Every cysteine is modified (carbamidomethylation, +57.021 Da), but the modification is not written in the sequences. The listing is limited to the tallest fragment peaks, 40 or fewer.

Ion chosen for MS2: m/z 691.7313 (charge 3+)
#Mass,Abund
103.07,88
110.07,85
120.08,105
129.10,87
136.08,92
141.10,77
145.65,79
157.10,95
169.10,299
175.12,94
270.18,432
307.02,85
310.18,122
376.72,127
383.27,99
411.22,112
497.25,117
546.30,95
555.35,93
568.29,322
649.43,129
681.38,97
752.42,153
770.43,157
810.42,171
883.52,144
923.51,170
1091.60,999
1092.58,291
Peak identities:
m/z 1091.60: y10+
m/z 568.29: y5+
m/z 169.10: int. PA
m/z 810.42: y7+
m/z 923.51: y8+
m/z 770.43: b7+
m/z 752.42: b7-H2O+
m/z 883.52: b8+
m/z 376.72: b7-H2O++
m/z 497.25: y4+
m/z 411.22: int. PALE
m/z 681.38: y6+
m/z 546.30: y10++
m/z 175.12: y1+
m/z 555.35: b5+
m/z 110.07: Imm-H
m/z 141.10: int. PA-CO
Candidate peptides:
  (+26)-KISSIQSIVPALEIANAHR - fair

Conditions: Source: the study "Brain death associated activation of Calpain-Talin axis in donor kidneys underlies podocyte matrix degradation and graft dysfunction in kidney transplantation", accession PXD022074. The origin of the sample is Homo sapiens. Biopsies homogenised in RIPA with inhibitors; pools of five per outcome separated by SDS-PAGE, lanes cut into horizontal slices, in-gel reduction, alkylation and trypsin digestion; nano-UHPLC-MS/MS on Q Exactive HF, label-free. Recorded for this sample: run type: fraction series; material: kidney cortex biopsy, pooled; fraction: gel slice 12. Digestion enzyme: trypsin. Instrument: Q Exactive HF.